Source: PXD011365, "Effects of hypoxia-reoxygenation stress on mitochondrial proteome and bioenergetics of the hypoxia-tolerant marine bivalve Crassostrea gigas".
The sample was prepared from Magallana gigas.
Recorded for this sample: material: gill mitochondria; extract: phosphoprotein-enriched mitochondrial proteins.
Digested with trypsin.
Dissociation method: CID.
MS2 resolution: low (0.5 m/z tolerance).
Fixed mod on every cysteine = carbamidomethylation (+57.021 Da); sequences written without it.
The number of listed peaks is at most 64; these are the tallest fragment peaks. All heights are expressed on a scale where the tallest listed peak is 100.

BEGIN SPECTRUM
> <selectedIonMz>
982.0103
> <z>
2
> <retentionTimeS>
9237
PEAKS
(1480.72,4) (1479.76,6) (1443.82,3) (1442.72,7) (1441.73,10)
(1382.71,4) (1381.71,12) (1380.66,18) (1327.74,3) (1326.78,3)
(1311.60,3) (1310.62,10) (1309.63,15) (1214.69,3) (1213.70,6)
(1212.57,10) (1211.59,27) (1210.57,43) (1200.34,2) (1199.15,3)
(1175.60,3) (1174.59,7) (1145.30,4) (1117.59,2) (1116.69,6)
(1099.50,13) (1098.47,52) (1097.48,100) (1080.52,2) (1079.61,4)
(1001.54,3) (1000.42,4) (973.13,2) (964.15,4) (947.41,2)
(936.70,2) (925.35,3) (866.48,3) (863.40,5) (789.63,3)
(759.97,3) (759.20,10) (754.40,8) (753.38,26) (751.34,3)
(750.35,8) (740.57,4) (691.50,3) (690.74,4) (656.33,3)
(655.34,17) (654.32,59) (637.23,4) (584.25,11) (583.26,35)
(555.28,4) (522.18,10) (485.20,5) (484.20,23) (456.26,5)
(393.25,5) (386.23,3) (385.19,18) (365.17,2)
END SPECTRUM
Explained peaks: y9 at 1097.48, b6 at 654.32, y9 isotope at 1098.47, y10 at 1210.57, b5 at 583.26, y10 isotope at 1211.59, b7 at 753.38, b4 at 484.20, b3 at 385.19, y12 at 1380.66, b6 isotope at 655.34, y11 at 1309.63, y12 isotope at 1381.71, b5 isotope at 584.25, y4 at 522.18, b13 at 1441.73, y11 isotope at 1310.62, b7 isotope at 754.40, y6 at 750.35, b13 isotope at 1442.72, y13 at 1479.76, b4 isotope at 485.20, a4 at 456.26, y7 at 863.40, y8 at 1000.42, a5 at 555.28, y13 isotope at 1480.72, b3 isotope at 386.23, b8 at 866.48, b12 at 1326.78, b12 isotope at 1327.74, y8 isotope at 1001.54, y6 isotope at 751.34, precursor-H2O++ at 973.13
Suggested sequence: [Gln->pyro-Glu]-QLCVVAVLPHILDCQSK
Estimated confidence: 99%
Modifications: cyclisation to pyroglutamate on the N-terminus | Calculated monoisotopic mass: 1962.0067 Da | Share of listed intensity explained: 81% | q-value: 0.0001 | Neutral mass: 1962.006 Da | Residues the ladder does not order: Q1-C3, C14-K17